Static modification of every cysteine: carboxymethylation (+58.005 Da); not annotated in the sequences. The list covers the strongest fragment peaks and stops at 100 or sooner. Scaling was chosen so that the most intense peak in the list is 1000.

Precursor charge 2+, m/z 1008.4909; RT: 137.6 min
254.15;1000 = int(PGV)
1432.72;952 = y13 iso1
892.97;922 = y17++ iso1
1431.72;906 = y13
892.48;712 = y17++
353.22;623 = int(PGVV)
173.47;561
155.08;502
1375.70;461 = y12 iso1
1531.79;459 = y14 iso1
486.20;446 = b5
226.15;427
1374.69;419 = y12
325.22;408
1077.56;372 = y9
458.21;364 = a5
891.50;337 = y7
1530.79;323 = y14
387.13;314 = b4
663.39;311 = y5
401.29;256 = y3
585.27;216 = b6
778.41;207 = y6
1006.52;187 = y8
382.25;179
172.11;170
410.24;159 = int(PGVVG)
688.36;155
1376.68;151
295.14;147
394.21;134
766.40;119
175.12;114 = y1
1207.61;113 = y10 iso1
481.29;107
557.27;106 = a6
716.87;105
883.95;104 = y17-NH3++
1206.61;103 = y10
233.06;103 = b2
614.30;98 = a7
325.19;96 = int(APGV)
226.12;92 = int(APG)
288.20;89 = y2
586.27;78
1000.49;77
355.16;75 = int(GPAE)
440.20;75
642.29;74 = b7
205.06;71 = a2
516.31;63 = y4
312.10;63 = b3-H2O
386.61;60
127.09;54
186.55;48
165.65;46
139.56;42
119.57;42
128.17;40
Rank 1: CAPGVVGPAEADIDFDIIR
Reliability: 99%
Molecular formula: C88H138N22O30S
Monoisotopic mass: 2014.9670 Da
Mass error: +0.1 ppm
Explained intensity: 75%
Cleavages seen: 15 of 18
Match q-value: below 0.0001
Source protein: Filamin-A (FLNA, P21333)
Species: Homo sapiens
Stretches of unproven order: C1-A2, P3-G4, P8-A9

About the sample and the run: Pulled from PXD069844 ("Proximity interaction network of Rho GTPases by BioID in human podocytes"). The specimen is from Homo sapiens. Experimental condition: material: immortalized podocytes, streptavidin pulldown. The proteins had been digested by trypsin. Spectrometer: Orbitrap Fusion.